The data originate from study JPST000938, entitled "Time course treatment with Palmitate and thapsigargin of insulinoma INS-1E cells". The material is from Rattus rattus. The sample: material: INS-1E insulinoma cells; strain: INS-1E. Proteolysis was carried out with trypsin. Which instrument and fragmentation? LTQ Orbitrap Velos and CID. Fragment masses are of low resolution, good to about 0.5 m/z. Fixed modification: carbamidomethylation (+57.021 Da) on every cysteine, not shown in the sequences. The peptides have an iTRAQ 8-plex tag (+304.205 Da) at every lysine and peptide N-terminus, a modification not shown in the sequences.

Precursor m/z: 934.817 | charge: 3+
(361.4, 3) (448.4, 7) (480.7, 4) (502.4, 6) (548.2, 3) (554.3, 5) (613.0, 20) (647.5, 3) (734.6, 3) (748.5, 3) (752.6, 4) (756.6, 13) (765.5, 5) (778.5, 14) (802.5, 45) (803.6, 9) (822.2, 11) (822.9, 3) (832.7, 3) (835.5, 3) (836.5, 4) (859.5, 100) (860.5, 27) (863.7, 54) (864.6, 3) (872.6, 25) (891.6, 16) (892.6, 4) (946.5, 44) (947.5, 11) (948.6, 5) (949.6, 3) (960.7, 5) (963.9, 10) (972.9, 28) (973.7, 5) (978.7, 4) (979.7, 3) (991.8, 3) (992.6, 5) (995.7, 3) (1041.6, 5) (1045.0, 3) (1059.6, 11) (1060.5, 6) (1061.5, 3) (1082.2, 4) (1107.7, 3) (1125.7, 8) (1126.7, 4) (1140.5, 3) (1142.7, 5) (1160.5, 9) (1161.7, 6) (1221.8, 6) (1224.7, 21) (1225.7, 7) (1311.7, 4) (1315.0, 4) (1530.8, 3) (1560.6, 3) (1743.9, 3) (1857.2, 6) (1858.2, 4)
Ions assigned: y3 361.4, y4 448.4, y7 802.5, y8 859.5, y9 946.5, y10 1059.6, y11 1160.5, b5 778.5, b6 891.6, b7 978.7, b8 1125.7, b9 1224.7, b9++ 613.0, b10 1311.7, b11++ 765.5, b12++ 822.2, b13 1743.9, b13++ 872.6, b14 1857.2, b15++ 972.9, b22++ 1315.0, y10-H2O 1041.6, y11-H2O 1142.7, b7-H2O 960.7, b8-H2O 1107.7, b11-H2O++ 756.6, b13-H2O++ 863.7, b15-H2O++ 963.9, y7 iso1 803.6, y8 iso1 860.5, b6 iso1 892.6, y9 iso1 947.5, b7 iso1 979.7, y10 iso1 1060.5, b8 iso1 1126.7, y11 iso1 1161.7, b9 iso1 1225.7, b14 iso1 1858.2
Best candidate: GESTVLSFVSW[Dioxidation]LTLSGPEQSSVR (fairly confident)
Modifications: dioxidation on W11; Molecular formula: C116[13C]7H196N31[15N]O42; Calculated mass: 2801.4390 Da; Explained intensity: 85%; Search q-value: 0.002; Order not shown by the fragments: G1-V5, P17-Q19, S21-V22